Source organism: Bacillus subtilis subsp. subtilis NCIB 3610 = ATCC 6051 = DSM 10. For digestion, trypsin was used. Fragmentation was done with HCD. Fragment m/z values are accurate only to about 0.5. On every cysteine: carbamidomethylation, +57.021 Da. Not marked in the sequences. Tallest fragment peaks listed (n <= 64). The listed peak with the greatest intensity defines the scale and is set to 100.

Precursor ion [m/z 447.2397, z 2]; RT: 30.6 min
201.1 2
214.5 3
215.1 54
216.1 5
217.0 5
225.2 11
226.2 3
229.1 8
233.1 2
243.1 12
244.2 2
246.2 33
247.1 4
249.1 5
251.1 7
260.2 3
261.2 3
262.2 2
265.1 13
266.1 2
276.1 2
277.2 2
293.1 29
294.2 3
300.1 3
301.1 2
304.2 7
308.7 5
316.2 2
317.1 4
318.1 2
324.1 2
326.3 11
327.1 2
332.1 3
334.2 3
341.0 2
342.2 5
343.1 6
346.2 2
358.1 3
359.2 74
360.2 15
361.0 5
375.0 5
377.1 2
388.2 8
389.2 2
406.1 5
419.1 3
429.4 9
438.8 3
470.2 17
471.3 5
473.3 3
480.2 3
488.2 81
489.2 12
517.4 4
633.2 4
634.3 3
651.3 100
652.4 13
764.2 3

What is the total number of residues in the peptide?
Peptide length = 7 residues.

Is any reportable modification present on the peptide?
No, nothing to report.

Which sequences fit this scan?
ELYELAR (99%)

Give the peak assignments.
{"246.2": "y2", "359.2": "y3", "488.2": "y4", "651.3": "y5", "326.3": "y5 2+", "243.1": "b2", "406.1": "b3", "229.1": "y2-NH3", "470.2": "y4-H2O", "633.2": "y5-H2O", "225.2": "b2-H2O", "388.2": "b3-H2O", "215.1": "a2", "360.2": "y3 isotope", "389.2": "b3-H2O isotope", "489.2": "y4 isotope", "652.4": "y5 isotope"}

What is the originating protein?
Transcription termination factor Rho (rho, Q03222), residues 16 to 22.

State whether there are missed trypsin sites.
No, none.